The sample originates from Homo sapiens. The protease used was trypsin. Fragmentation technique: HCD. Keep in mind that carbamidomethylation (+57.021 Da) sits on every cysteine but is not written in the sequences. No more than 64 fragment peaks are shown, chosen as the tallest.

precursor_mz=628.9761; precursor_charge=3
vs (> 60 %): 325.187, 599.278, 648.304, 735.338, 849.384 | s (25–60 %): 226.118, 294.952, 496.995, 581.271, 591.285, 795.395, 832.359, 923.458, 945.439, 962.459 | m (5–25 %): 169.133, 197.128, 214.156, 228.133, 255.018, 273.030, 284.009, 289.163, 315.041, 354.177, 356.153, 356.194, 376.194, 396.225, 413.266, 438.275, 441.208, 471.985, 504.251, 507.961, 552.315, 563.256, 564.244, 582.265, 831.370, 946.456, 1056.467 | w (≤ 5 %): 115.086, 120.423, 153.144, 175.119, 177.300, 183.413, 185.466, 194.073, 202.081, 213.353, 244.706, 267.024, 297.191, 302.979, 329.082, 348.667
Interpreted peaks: int(PV-CO) = 169.133, y1 = 175.119, int(PV) = 197.128, int(NS) = 202.081, b2 = 226.118, int(VQ) = 228.133, y2 = 289.163, int(PVQ) = 325.187, b3 = 354.177, int(QLN) = 356.194, y3 = 376.194, int(APVQ) = 396.225, b4 = 441.208, y4 = 504.251, int(PVQLN) = 552.315, b6-H2O = 581.271, y5 = 591.285, b6 = 599.278, y6 = 648.304, y7 = 735.338, b8 = 795.395, y8-H2O = 831.370, y8-NH3 = 832.359, y8 = 849.384, b9 = 923.458, y9-NH3 = 945.439, y9 = 962.459
Top candidate: PQQSSAPVQLNSGSQSNR, probability 99%
Modified residues: none
Mass error: -1.1 ppm
Share of listed intensity explained: 72%
Bonds covered: 14 of 17
Protein's organism: Homo sapiens
Order not fixed by the main ion series: P1-Q2, S5-A6, P7-V8